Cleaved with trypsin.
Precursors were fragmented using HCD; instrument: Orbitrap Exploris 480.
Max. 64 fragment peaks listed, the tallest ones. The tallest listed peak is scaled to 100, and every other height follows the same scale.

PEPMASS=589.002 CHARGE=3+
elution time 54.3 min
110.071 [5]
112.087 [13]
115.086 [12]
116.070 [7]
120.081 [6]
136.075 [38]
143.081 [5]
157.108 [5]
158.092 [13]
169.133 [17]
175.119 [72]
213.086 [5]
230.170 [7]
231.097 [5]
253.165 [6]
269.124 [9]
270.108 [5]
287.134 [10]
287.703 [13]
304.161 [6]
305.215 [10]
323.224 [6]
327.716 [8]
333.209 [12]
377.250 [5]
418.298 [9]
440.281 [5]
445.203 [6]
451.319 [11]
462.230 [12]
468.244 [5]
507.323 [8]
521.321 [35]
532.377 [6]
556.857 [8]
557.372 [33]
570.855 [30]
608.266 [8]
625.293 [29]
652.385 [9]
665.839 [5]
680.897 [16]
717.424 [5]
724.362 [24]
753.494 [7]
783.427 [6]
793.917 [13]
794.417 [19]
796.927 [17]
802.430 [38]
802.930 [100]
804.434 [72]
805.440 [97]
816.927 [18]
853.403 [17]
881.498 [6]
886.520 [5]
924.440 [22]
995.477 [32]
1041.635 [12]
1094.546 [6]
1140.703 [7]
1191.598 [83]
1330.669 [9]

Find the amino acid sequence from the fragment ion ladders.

The precursor m/z of 589.002 at charge 3+ translates to a neutral mass of 1763.984 Da.

y ladder from the C-terminus, baseline water + proton = 19.018:
y1 175.119: +156.101 = R
y2 304.161: +129.042 = E
y4 462.230: +158.069 = a gap, perhaps A + S, or G + T
y5 625.293: +163.063 = Y
y6 724.362: +99.069 = V
y7 853.403: +129.041 = E
y8 924.440: +71.037 = A
y9 995.477: +71.037 = A
y10 1094.546: +99.069 = V
y11 1191.598: +97.052 = P
Taking the last y ion from MH+ leaves 573.39 = a gap, perhaps L/I + R, after taking off the terminal +304.21

b ions: N-terminus first, starting mass one proton (1.007):
b1 418.298: +417.291 = L/I with the terminal +304.21
b ion 1041.635: +623.337 = residues left unassigned
b ion 1140.703: +99.068 = V

The complement of y 1191.598 lies 156.10 from b 418.298: R

Combined: [+304.2071]-LRPVAAEVY<158.069>ER. These steps give only the mass of each gap. Each L may be isoleucine.

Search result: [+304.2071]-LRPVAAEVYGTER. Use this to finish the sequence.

Gap 158.069 -> GT (158.069)
The peptide's calculated mass is 1763.985 Da.

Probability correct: 0.99
Annotated peaks: 1191.598 -> y_11, 175.119 -> y_1, 136.075 -> Y immonium, 521.321 -> b_7²⁺, 557.372 -> b_2-NH3, 995.477 -> y_9, 570.855 -> b_8²⁺, 625.293 -> y_5, 724.362 -> y_6, 924.440 -> y_8, 853.403 -> y_7, 680.897 -> b_10²⁺, 158.092 -> y_1-NH3, 112.087 -> R-NH3 immonium, 287.703 -> b_2²⁺, 115.086 -> internal AA-CO, 462.230 -> y_4, 1041.635 -> b_7, 305.215 -> whole tag, 287.134 -> y_2-NH3, 1330.669 -> y_12-NH3, 418.298 -> b_1, 652.385 -> b_9²⁺, 608.266 -> y_5-NH3, 327.716 -> b_3-NH3²⁺, 753.494 -> b_4-NH3, 1140.703 -> b_8, 445.203 -> y_4-NH3, 1094.546 -> y_10, 304.161 -> y_2, 213.086 -> internal TE-H2O, 665.839 -> y_12-NH3²⁺, 143.081 -> internal AA, 157.108 -> y_1-H2O, 377.250 -> b_4-NH3²⁺, 231.097 -> internal TE, 468.244 -> internal PVAAE